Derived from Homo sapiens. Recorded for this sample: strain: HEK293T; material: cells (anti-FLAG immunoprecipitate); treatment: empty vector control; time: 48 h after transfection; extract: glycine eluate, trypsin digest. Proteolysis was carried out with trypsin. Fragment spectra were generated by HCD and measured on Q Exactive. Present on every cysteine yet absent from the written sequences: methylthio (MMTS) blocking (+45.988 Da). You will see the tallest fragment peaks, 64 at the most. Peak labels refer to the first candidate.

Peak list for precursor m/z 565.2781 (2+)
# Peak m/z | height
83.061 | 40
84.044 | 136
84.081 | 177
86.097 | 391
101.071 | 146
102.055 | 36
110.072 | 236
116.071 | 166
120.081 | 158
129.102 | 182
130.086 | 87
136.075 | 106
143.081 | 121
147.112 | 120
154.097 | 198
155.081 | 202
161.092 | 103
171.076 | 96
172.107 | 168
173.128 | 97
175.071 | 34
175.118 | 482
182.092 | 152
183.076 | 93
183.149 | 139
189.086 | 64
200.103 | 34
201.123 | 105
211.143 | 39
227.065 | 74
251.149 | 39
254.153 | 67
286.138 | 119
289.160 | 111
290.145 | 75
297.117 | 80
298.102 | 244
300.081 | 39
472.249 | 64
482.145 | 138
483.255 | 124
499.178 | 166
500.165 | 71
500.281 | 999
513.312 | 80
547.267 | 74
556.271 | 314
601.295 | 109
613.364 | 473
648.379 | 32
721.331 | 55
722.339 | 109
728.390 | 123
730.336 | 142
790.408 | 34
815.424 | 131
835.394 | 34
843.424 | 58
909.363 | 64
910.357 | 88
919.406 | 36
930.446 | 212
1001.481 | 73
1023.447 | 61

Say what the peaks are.
m/z 84.044: Q-NH3 immonium
m/z 86.097: L/I immonium
m/z 101.071: a1
m/z 172.107: a2
m/z 175.118: y1
m/z 182.092: b2-H2O
m/z 183.076: b2-NH3
m/z 183.149: int(IP-CO)
m/z 200.103: b2
m/z 211.143: int(IP)
m/z 290.145: y2
m/z 297.117: b3-H2O
m/z 298.102: b3-NH3
m/z 483.255: y4-NH3
m/z 499.178: b5-H2O
m/z 500.165: b5-NH3
m/z 500.281: y4
m/z 556.271: precursor-H2O^2+
m/z 613.364: y5
m/z 728.390: y6
m/z 815.424: y7
m/z 930.446: y8
m/z 1001.481: y9

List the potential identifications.
QADSDIPLDR
Reliability: 99%

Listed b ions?
b2.

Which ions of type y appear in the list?
y1, y2, y4, y5, y6, y7, y8 and y9.

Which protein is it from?
Large ribosomal subunit protein mL62 (MRPL58, Q14197), residues 67 to 76.

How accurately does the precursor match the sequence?
The theoretical value, m/z 565.2778, yields a relative error of +0.5 ppm.